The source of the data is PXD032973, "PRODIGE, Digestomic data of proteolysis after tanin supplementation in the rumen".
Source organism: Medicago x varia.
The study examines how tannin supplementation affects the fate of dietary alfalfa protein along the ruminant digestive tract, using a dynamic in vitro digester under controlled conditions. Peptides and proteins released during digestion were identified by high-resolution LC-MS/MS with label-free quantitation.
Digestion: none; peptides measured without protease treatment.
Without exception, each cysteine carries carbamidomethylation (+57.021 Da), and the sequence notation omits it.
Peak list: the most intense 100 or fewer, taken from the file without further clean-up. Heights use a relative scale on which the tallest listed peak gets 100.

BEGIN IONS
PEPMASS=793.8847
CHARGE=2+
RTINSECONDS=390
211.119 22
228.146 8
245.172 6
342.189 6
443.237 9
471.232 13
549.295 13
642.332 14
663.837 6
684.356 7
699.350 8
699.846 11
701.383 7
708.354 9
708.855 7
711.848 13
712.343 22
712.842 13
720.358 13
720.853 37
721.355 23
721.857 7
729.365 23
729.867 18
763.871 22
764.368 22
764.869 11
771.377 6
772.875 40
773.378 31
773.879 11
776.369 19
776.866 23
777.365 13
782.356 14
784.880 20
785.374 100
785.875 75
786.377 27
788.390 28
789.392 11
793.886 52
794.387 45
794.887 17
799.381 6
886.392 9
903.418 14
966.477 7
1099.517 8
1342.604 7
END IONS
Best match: ARNEGRDLAREGNE, 0.90
Backbone bonds with an ion: 6 of 13
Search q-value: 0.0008
Observed mass: 1585.755 Da
Residues whose order the peaks leave open: A1-R2, G5-R6, L8-N13
Peak identities: 785.374 [prec-NH3^2], 785.875 [prec-NH3^2 isotope], 793.886 [prec^2], 794.387 [prec^2 isotope], 788.390 [y7], 786.377 [prec-NH3^2 2nd isotope], 211.119 [b2-NH3], 784.880 [prec-H2O^2], 794.887 [prec^2 2nd isotope], 903.418 [y8], 782.356 [b7-NH3], 471.232 [b4], 720.358 [b13^2], 711.848 [b13-NH3^2], 789.392 [y7 isotope], 443.237 [a4], 886.392 [y8-NH3], 228.146 [b2], 1099.517 [y10-NH3], 1342.604 [y12-NH3], 684.356 [b6], 966.477 [b9-NH3], 342.189 [b3], 799.381 [b7]